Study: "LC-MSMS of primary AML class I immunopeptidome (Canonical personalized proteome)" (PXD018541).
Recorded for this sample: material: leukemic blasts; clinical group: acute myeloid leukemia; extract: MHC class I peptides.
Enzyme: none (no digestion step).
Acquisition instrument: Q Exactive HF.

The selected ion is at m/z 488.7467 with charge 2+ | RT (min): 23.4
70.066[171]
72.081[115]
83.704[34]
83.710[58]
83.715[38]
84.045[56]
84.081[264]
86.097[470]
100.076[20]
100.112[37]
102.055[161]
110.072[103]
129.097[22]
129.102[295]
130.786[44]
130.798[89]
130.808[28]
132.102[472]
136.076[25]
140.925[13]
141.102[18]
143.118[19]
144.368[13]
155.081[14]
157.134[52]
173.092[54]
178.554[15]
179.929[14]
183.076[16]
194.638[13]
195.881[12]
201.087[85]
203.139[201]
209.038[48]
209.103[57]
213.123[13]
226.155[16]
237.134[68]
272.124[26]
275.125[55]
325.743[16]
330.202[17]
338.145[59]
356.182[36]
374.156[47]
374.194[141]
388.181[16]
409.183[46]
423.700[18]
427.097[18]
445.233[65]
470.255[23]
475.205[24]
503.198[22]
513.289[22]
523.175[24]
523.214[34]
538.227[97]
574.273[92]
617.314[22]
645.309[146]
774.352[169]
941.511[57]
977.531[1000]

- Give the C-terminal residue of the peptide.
  Leucine or isoleucine (L/I)

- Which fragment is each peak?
  132.102 = y1 +L, 203.139 = y2 +A, 237.134 = b2 +VH, 374.194 = b3 +H, 445.233 = b4 +A, 574.273 = b5 +E, 645.309 = b6 +A, 774.352 = b7 +E, 356.182 = b3-H2O, 617.314 = a6, 272.124 = AEA internal, 338.145 = HAE internal, 409.183 = HAEA internal, 475.205 = HHAE internal, 72.081 = V immonium, 84.045 = E-H2O immonium, 86.097 = L/I immonium, 102.055 = E immonium, 110.072 = H immonium

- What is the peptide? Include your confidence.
  VHHAEAEAL (0.99)

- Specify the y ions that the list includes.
  y1 and y2.

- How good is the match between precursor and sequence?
  +1.5 ppm, based on a calculated m/z of 488.7460.

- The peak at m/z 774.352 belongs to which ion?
  The m/z 774.352 peak is b7, meaning the first 7 residues (VHHAEAE), charge 1+.